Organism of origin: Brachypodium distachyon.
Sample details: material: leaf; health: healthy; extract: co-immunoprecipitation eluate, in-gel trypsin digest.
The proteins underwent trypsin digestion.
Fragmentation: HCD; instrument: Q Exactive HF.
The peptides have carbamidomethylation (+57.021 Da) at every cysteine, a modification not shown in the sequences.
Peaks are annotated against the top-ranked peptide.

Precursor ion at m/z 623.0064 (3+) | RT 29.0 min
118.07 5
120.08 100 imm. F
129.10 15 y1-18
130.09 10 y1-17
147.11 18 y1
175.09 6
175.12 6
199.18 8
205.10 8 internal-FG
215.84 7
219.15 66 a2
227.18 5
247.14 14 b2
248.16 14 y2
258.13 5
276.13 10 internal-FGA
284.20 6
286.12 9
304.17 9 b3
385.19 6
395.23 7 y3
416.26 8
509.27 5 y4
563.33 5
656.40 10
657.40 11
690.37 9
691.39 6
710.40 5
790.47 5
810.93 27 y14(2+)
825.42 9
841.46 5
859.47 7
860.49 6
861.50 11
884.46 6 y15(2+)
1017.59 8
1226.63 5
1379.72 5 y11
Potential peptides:
  VFGAITEELRELNFTK | 99%
Monoisotopic mass: 1865.9887 Da | Matched intensity: 65% | Cleavages seen: 8 of 15 | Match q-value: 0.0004 | From protein: Large ribosomal subunit protein uL14c (rpl14, B3TN86) | Order not shown by the fragments: A4-I5, T6-L12